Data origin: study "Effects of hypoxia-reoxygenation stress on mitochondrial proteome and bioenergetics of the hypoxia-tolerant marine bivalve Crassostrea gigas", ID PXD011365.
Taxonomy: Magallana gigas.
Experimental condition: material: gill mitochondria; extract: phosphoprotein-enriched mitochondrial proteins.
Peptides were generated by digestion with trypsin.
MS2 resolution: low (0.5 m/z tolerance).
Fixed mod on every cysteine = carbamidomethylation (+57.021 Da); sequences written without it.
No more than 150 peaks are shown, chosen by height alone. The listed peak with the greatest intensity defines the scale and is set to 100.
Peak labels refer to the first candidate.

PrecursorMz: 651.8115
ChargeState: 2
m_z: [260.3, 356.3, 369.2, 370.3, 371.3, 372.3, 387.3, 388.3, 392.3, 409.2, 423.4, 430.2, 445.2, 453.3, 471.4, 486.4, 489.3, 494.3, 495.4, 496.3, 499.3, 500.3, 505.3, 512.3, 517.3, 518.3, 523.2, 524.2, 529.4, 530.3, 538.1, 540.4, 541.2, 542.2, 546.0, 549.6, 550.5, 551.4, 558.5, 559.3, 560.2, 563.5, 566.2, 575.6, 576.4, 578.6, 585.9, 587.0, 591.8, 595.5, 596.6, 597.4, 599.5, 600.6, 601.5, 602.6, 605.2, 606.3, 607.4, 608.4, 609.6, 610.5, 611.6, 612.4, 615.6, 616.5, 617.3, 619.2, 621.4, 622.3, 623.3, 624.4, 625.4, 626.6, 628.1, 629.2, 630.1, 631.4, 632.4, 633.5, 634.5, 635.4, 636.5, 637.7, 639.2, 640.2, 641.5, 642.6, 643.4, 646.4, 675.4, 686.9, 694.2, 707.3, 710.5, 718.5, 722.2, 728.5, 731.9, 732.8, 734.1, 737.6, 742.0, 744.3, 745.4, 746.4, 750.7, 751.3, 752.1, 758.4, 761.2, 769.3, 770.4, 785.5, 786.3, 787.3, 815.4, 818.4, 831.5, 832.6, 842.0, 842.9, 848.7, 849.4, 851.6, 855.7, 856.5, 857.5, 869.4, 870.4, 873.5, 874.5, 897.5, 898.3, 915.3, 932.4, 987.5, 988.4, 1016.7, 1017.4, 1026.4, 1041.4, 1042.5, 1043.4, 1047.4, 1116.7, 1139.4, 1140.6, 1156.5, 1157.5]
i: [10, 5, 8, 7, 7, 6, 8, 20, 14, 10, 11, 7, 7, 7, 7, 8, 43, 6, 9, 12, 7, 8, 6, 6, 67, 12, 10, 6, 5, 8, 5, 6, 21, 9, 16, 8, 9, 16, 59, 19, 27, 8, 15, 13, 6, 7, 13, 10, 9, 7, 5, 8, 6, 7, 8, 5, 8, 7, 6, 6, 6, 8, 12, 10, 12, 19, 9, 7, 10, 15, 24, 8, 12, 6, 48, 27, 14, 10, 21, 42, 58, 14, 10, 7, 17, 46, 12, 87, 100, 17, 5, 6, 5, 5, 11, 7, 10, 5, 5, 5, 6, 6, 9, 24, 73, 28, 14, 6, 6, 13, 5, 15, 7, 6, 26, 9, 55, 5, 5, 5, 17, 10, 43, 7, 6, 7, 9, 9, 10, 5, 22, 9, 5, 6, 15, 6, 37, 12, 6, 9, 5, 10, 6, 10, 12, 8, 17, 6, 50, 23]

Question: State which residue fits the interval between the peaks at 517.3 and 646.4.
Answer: Difference 129.1, in line with glutamate (E) (residue mass 129.0).

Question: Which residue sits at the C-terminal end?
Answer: The residue is lysine (K).

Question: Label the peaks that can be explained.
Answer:
260.3: y2
388.3: y3
517.3: y4
646.4: y5
745.4: y6
873.5: y7
987.5: y8
1116.7: y9
623.3: y10(2+)
430.2: b4
786.3: b7
915.3: b8
1043.4: b9
1156.5: b10
499.3: y4-H2O
500.3: y4-NH3
856.5: y7-NH3
541.2: b5-NH3
769.3: b7-NH3
1026.4: b9-NH3
642.6: p-H2O(2+)
518.3: y4+i
542.2: b5-NH3+i
746.4: y6+i
770.4: b7-NH3+i
787.3: b7+i
874.5: y7+i
988.4: y8+i
1157.5: b10+i

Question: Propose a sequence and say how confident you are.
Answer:
* GEENQVEEQIK [0.99]

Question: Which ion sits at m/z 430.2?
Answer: The annotation at m/z 430.2 is b4, which stands for the first 4 residues (GEEN), charge 1+.

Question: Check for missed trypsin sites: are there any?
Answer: No missed cleavages.

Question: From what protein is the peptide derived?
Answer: T-complex protein 1 subunit theta (CGI_10002375, K1R0S3), residues 491 to 501 (shared; other genes: 3).

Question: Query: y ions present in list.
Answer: y2, y3, y4, y5, y6, y7, y8, y9 and y10.